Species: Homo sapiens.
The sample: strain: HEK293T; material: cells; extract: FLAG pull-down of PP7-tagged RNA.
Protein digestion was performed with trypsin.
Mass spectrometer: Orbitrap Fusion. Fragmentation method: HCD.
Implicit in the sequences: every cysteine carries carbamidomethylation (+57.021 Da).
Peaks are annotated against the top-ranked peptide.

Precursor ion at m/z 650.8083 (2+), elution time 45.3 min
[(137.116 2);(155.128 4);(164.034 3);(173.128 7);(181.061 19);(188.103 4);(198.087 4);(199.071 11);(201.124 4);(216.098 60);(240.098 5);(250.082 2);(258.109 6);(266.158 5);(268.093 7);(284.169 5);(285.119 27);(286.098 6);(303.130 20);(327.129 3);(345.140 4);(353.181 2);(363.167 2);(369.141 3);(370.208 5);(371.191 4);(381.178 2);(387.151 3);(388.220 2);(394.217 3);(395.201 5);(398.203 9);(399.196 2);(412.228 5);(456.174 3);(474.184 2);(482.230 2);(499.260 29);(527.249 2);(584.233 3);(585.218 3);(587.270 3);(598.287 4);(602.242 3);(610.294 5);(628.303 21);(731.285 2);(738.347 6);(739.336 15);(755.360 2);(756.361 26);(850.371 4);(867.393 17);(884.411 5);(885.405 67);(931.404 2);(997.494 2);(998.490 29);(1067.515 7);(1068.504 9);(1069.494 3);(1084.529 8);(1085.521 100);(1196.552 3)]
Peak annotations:
155.128	y1 +K[Label:13C(6)15N(2)]
284.169	y2 +E
412.228	y3 +Q
499.260	y4 +S
628.303	y5 +E
756.361	y6 +Q
885.405	y7 +E
998.490	y8 +I
1085.521	y9 +S
216.098	b2 +SQ
303.130	b3 +S
137.116	y1-H2O
266.158	y2-H2O
394.217	y3-H2O
395.201	y3-NH3
482.230	y4-NH3
610.294	y5-H2O
738.347	y6-H2O
739.336	y6-NH3
867.393	y7-H2O
1067.515	y9-H2O
1196.552	y10-NH3
598.287	y10-H2O++
198.087	b2-H2O
199.071	b2-NH3
285.119	b3-H2O
398.203	b4-H2O
527.249	b5-H2O
188.103	a2
173.128	int. SI-CO
201.124	int. SI
240.098	int. EQ-H2O
258.109	int. EQ
327.129	int. QES-H2O
345.140	int. QES
353.181	int. IEQ-H2O
369.141	int. EQE-H2O
371.191	int. IEQ
387.151	int. EQE
474.184	int. EQES
Suggested sequence: SQSIEQESQEK[Label:13C(6)15N(2)] (secure)
Chemical formula: C45[13C]6H85N13[15N]2O24
Monoisotopic mass: 1299.6034 Da
Matched intensity: 84%
Cleavages seen: 9 of 10
Protein match: Pre-mRNA-splicing factor 38B (PRPF38B, Q5VTL8)
Protein positions: 527-537
Protein's organism: Homo sapiens